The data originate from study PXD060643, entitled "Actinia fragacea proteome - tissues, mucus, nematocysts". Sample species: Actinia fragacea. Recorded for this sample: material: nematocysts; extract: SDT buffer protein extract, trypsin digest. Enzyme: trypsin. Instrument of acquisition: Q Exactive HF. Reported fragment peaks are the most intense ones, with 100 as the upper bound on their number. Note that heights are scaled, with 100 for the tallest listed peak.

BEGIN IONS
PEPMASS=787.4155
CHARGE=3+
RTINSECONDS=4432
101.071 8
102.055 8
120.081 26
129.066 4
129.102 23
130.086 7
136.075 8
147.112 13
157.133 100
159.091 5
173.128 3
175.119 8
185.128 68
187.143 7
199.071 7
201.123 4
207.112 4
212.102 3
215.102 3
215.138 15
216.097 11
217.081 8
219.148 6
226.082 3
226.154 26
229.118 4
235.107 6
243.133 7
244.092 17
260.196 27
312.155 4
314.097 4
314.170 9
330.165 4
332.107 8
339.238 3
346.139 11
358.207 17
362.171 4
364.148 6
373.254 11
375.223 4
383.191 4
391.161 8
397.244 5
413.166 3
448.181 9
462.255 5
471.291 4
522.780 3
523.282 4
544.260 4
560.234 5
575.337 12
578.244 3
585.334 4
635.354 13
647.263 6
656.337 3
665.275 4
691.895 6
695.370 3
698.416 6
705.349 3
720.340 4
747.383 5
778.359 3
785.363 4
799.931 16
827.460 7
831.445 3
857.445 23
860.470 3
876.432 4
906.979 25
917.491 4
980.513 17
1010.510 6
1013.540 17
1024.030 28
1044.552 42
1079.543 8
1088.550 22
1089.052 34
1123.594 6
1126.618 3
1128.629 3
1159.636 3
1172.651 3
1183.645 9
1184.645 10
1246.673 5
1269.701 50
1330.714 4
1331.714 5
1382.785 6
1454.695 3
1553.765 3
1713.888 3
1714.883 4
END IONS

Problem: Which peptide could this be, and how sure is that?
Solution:
1. ALESFVDSELPKPSLGDLSDLK	near certain

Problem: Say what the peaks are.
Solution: 147.11 [y1+], 260.20 [y2+], 375.22 [y3+], 462.26 [y4+], 575.34 [y5+], 747.38 [y7+], 860.47 [y8+], 1044.55 [y10+], 522.78 [y10++], 1172.65 [y11+], 1269.70 [y12+], 635.35 [y12++], 1382.79 [y13+], 691.90 [y13++], 799.93 [y15++], 1713.89 [y16+], 857.45 [y16++], 906.98 [y17++], 980.51 [y18++], 1024.03 [y19++], 1088.55 [y20++], 185.13 [b2+], 314.17 [b3+], 129.10 [y1-H2O+], 130.09 [y1-NH3+], 1079.54 [y20-H2O++], 383.19 [b4-H2O+], 157.13 [a2+], 173.13 [int SL-CO], 199.07 [int ES-H2O], 201.12 [int SL], 207.11 [int SF-CO], 215.10 [int VD], 215.14 [int LE-CO], 217.08 [int ES], 226.15 [int PK], 229.12 [int DL], 235.11 [int SF], 243.13 [int LE], 312.16 [int LES-H2O], 314.10 [int DSE-H2O], 330.17 [int LES], 332.11 [int DSE], 339.24 [int LPK], 346.14 [int ESF-H2O], 362.17 [int FVD], 364.15 [int ESF], 102.06 [imm. E], 120.08 [imm. F], 1089.05 [y20++ iso1], 1714.88 [y16+ iso1]

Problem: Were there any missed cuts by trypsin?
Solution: Zero missed sites.